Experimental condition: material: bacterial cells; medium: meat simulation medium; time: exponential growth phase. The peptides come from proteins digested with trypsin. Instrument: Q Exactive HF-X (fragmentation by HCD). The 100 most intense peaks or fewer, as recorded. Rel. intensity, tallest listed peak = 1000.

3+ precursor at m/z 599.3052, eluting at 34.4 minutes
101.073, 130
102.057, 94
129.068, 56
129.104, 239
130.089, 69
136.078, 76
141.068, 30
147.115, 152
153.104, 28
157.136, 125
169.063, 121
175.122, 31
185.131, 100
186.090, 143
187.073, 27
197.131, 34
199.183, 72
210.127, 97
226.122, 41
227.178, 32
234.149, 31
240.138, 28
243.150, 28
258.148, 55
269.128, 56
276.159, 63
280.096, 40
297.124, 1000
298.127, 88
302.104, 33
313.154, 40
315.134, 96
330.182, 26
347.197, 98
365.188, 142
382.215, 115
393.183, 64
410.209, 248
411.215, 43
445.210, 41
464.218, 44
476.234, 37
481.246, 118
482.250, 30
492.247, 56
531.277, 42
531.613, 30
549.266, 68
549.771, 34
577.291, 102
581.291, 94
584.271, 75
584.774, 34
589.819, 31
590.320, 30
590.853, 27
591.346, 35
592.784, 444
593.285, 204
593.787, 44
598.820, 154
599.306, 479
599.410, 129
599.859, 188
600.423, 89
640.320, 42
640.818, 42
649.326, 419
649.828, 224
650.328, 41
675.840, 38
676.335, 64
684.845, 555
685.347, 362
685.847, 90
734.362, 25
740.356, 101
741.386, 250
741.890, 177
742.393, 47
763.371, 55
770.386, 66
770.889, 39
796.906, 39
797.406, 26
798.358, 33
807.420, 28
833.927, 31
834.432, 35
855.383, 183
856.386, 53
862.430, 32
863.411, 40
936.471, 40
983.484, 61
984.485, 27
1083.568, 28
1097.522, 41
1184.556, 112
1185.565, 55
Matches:
1. EGQLAISNKDYTEAEK [0.99]
Mods: none
Molecular formula: C76H122N20O30
Monoisotopic mass: 1794.8636 Da
Precursor error: +16.8 ppm
Cleavages seen: 14 of 15
Observed mass: 1794.894 Da
Interpreted peaks:
* 101.073 = Imm-Q
* 102.057 = a1
* 129.104 = y1-H2O
* 130.089 = y1-NH3
* 136.078 = Imm-Y
* 147.115 = y1
* 157.136 = LA-CO internal
* 169.063 = b2-H2O
* 185.131 = LA internal
* 186.090 = GQ internal
* 187.073 = b2
* 243.150 = NK internal
* 258.148 = y2-H2O
* 276.159 = y2
* 297.124 = b3-H2O
* 298.127 = b3-H2O+i
* 315.134 = b3
* 330.182 = SNK internal
* 347.197 = y3
* 410.209 = b4-H2O
* 411.215 = b4-H2O+i
* 445.210 = SNKD internal
* 481.246 = b5-H2O
* 482.250 = b5-H2O+i
* 492.247 = y8(2+)
* 549.266 = y9(2+)
* 549.771 = y9(2+)+i
* 577.291 = y5
* 584.271 = y10-NH3(2+)
* 584.774 = y10-NH3(2+)+i
* 592.784 = y10(2+)
* 593.285 = y10(2+)+i
* 593.787 = y10(2+)+2i
* 599.306 = prec(3+)
* 640.320 = y11-H2O(2+)
* 640.818 = y11-NH3(2+)
* 649.326 = y11(2+)
* 649.828 = y11(2+)+i
* 650.328 = y11(2+)+2i
* 675.840 = y12-H2O(2+)
* 676.335 = y12-NH3(2+)
* 684.845 = y12(2+)
* 685.347 = y12(2+)+i
* 685.847 = y12(2+)+2i
* 740.356 = y6
* 741.386 = y13(2+)
* 741.890 = y13(2+)+i
* 742.393 = y13(2+)+2i
* 796.906 = y14-NH3(2+)
* 797.406 = y14-NH3(2+)+i
* 833.927 = y15(2+)
* 834.432 = y15(2+)+i
* 855.383 = y7
* 856.386 = y7+i
* 983.484 = y8
* 984.485 = y8+i
* 1097.522 = y9
* 1184.556 = y10
* 1185.565 = y10+i